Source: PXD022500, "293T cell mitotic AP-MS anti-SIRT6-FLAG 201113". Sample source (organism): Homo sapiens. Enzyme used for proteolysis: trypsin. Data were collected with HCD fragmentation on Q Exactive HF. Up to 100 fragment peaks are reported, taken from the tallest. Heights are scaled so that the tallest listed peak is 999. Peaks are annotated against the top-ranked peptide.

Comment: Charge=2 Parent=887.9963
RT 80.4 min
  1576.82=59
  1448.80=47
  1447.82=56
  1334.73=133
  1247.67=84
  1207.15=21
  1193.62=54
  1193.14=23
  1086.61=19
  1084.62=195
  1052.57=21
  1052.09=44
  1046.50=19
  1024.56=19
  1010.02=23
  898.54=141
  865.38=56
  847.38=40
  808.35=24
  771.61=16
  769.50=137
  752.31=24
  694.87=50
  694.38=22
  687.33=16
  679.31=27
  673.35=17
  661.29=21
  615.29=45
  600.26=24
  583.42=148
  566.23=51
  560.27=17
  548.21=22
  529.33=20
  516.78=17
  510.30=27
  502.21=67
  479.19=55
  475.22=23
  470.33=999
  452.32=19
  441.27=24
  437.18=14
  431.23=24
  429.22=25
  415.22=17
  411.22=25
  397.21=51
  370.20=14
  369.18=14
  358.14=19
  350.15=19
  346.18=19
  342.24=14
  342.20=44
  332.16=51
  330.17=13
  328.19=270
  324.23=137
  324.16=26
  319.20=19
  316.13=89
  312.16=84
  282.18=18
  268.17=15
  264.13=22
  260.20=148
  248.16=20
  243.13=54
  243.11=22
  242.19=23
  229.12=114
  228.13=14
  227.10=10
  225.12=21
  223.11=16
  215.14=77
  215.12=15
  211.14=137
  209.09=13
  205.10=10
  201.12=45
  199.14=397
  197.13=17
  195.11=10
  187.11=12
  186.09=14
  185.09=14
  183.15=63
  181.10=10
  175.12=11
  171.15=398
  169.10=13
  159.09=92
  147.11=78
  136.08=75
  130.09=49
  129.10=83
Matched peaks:
- y1, 147.11
- y2, 260.20
- y4, 470.33
- y5, 583.42
- y6, 769.50
- y7, 898.54
- y8, 1084.62
- y9, 1247.67
- y10, 1334.73
- b2, 199.14
- b3, 328.19
- b4, 441.27
- y1-18, 129.10
- y1-17, 130.09
- y2-18, 242.19
- y4-18, 452.32
- b5-18, 510.30
- b6-18, 673.35
- a2, 171.15
- internal LP-28, 183.15
- internal LS, 201.12
- internal LP, 211.14
- internal EL-28, 215.14
- internal EL-18, 225.12
- internal VE, 229.12
- internal EL, 243.13
- internal ELS-18, 312.16
- internal WE, 316.13
- internal LPL, 324.23
- internal ELS, 330.17
- internal VEL, 342.20
- internal YW, 350.15
- internal YWE, 479.19
- internal WEW, 502.21
- internal SYWE, 566.23
- internal WEWL, 615.29
- imm Y, 136.08
- imm W, 159.09
Best match: VVELSYWEWLPLLK
Estimated confidence: near certain
Alternatives: none
Chemical formula: C89H131N17O21; Calculated mass: 1773.9705 Da; Error: +4.2 ppm; Taxon: Homo sapiens; Precursor neutral mass: 1773.978 Da; Order not fixed by the main ion series: P11-L12